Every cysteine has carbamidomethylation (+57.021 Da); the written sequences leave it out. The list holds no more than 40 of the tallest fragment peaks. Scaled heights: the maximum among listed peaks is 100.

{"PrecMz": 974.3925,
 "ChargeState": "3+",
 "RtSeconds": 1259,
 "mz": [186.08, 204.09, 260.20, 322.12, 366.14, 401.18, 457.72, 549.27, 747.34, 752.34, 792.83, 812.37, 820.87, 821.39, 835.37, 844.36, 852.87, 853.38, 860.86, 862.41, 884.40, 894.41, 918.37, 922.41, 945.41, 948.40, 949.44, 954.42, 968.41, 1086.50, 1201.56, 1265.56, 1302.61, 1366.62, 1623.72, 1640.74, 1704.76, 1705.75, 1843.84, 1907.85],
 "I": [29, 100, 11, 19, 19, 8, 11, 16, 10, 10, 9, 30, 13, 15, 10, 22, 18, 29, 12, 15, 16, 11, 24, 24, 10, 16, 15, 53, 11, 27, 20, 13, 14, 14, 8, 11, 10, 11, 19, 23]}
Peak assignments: {"260.20": "y2", "549.27": "y4", "948.40": "y7", "1265.56": "y10", "1366.62": "y11", "752.34": "y12^2", "894.41": "b8", "747.34": "y6-CH4SO", "884.40": "y7-CH4SO", "1302.61": "y11-CH4SO", "322.12": "b3-NH3", "186.08": "HexNAc-H2O oxonium", "204.09": "HexNAc oxonium", "366.14": "HexHexNAc oxonium", "852.87": "Y0^2", "954.42": "Y1^2", "1704.76": "Y0", "1907.85": "Y1", "1705.75": "Y0 13C"}
Top candidate: SNHTGFLHM[Oxidation]DCEIK with an N-glycan of about 1216 Da, composition not settled
How sure: 90%
Measured neutral mass: 2920.156 Da

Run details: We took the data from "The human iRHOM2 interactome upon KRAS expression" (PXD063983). organism=Homo sapiens. Experimental condition: material: cells (anti-HA immunoprecipitate); genotype: HA-iRhom2 wild type; treatment: KRAS G12V expression; medium: DMEM high glucose with 10% FBS; extract: anti-HA pull-down, on-bead tryptic digest. Peptides were generated by digestion with trypsin. Setup: Q Exactive, HCD.